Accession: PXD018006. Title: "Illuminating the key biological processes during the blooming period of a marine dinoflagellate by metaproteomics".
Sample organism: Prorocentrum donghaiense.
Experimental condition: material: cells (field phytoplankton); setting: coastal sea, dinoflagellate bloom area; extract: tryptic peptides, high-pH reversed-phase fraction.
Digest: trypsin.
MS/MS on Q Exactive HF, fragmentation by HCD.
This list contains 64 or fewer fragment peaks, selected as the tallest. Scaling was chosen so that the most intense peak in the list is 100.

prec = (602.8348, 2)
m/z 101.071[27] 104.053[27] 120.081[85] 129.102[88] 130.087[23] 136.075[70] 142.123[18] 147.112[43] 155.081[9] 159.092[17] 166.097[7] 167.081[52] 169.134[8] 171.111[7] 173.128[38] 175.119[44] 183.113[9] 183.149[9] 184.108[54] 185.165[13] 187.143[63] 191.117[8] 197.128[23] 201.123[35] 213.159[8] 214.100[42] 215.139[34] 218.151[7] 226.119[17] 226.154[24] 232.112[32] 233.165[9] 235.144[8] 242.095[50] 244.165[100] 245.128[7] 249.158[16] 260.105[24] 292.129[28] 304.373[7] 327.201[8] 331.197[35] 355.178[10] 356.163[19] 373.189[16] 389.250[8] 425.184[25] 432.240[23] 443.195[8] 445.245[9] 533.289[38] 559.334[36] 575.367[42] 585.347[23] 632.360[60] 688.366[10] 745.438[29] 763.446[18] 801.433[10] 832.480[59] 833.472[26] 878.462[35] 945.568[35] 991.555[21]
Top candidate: QMLSIVTTSPK
Confidence in the match: very strong
Modified residues: none
Monoisotopic mass: 1203.6533 Da
Intensity explained: 44%
Bonds covered: 9 of 10
From protein: Aminotransferase class I/classII large domain-containing protein (PCOR1329_LOCUS71255, A0ABN9WWL4)
Observed mass: 1203.655 Da
Order not shown by the fragments: Q1-M2
Matched peaks:
244.165	y2
129.102	y1-H2O
632.360	y6
832.480	y8
242.095	b2-H2O
147.112	y1
533.289	y5
331.197	y3
945.568	y9
232.112	a2
745.438	y7
104.053	Imm-M
101.071	a1
226.154	y2-H2O
260.105	b2
130.087	y1-NH3
432.240	y4
356.163	b3-NH3
373.189	b3
355.178	b3-H2O
445.245	int(MLSI)
443.195	b4-NH3